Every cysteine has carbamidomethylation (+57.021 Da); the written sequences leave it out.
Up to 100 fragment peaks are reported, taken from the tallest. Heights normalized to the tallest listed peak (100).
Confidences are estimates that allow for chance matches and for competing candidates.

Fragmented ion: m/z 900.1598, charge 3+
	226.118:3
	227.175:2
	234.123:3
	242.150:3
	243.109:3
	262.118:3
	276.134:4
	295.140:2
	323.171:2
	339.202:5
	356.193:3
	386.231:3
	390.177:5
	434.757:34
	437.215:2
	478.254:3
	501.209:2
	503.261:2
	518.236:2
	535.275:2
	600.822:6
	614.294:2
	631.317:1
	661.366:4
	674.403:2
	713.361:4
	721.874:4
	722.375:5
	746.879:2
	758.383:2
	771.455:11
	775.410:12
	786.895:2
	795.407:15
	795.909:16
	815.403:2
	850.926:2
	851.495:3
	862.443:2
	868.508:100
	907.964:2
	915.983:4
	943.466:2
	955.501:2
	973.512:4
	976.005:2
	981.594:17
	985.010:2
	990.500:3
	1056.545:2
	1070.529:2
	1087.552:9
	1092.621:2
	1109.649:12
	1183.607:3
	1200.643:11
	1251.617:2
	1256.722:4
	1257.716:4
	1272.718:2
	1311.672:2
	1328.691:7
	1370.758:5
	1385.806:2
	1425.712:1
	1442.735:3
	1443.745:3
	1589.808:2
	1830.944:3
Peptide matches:
1. LPQPPQNPTNIQNFQLPPGMVLVR, probability 0.95
Theoretical neutral mass: 2697.4425 Da
Error: +5.6 ppm
Intensity explained: 76%
Cleavages seen: 13 of 23
Residues the ladder does not order: L1-Q3, P4-Q6, P8-T9, G19-R24
Assigned peaks: y8 868.508, y8++ 434.757, y9 981.594, y10 1109.649, b7 775.410, y7 771.455, b11 1200.643, b10 1087.552, b12 1328.691, int(QNF) 390.177, y12 1370.758, b3 339.202, b6 661.366, b9 973.512, int(FQ) 276.134, y11 isotope 1257.716, y11 1256.722, int(QN) 243.109, int(NF) 262.118, b13 isotope 1443.745, b16 1830.944, int(NF-CO) 234.123, y7++ 386.231, int(NIQ) 356.193, int(PQ) 226.118, b13 1442.735, int(IQ) 242.150, b11-NH3 1183.607, b10-NH3 1070.529, int(QNFQ) 518.236, int(PPQN) 437.215, int(IQNF) 503.261, b7-NH3 758.383, b12-NH3 1311.672, b14 1589.808, b9-H2O 955.501, y6 674.403, y10-NH3 1092.621, int(PQP) 323.171, b13-NH3 1425.712

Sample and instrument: Organism of origin: Homo sapiens. The sample: strain: A549; material: cells; treatment: TNF-alpha; extract: FLAG-TNF receptor complex pull-down, in-gel digestion; method: SILAC labelling; fraction: 2. Peptides were produced with trypsin as the protease. How were the ions fragmented? By HCD.